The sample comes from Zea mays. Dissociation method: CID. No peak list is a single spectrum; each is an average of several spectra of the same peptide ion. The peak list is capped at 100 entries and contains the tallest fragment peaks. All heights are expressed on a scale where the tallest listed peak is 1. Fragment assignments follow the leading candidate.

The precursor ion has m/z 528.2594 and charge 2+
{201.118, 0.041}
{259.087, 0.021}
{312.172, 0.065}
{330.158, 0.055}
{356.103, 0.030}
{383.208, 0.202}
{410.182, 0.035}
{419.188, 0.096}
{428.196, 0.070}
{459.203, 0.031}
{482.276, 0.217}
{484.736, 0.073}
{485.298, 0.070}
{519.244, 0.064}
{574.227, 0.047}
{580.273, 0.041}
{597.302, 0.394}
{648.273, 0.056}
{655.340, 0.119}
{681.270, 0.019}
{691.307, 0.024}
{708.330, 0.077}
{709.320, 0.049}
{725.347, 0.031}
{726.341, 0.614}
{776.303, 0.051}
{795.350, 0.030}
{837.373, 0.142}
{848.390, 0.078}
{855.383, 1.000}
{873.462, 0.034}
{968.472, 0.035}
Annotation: 855.383 [y7], 726.341 [y6], 597.302 [y5], 482.276 [y4], 383.208 [y3], 837.373 [y7-H2O], 419.188 [y7-H2O++], 708.330 [y6-H2O], 484.736 [y8++], 428.196 [y7++], 312.172 [y2], 519.244 [precursor-H2O++], 330.158 [b3], 709.320 [y6-NH3], 574.227 [b5], 201.118 [b2], 580.273 [y5-NH3], 968.472 [y8], 459.203 [b4], 259.087 [int. EE]
Peptide call: SLEEDVAHR, 0.99
Modifications: none
Formula: C43H70N14O17
Cleavages seen: 7 of 8
Residues whose order the peaks leave open: H8-R9